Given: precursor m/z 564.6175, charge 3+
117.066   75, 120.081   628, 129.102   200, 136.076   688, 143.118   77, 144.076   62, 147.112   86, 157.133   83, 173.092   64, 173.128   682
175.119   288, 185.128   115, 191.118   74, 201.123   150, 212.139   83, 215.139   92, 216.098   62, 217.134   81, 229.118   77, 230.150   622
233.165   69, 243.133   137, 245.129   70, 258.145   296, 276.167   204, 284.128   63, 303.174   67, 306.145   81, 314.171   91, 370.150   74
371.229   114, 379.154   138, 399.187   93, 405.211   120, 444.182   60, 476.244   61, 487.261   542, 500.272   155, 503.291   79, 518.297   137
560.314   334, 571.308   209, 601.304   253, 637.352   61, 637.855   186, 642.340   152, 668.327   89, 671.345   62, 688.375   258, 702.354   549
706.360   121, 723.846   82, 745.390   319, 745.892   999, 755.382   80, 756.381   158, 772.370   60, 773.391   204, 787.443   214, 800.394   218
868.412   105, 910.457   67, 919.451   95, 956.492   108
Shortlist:
#1 [Carbamidomethyl]-SIIEAANYATNPTNR (confidence 65%)
#2 other (confidence 35%)
Assignments: 136.076 imm Y | 230.150 a2 | 702.354 y6 | 487.261 y4 | 258.145 b2 | 175.119 y1 | 601.304 y5 | 571.308 b5 | 773.391 y7 | 756.381 b7 | 500.272 b4 | 642.340 b6 | 371.229 b3 | 919.451 b8 | 314.171 internal IEA | 755.382 y7-H2O | 117.066 a1

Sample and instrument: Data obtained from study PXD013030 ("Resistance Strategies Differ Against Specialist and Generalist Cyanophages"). Sample conditions: organism: Synechococcus; treatment: cyanophage infection. Peptides were produced with trypsin as the protease. MS/MS on Q Exactive, fragmentation by HCD.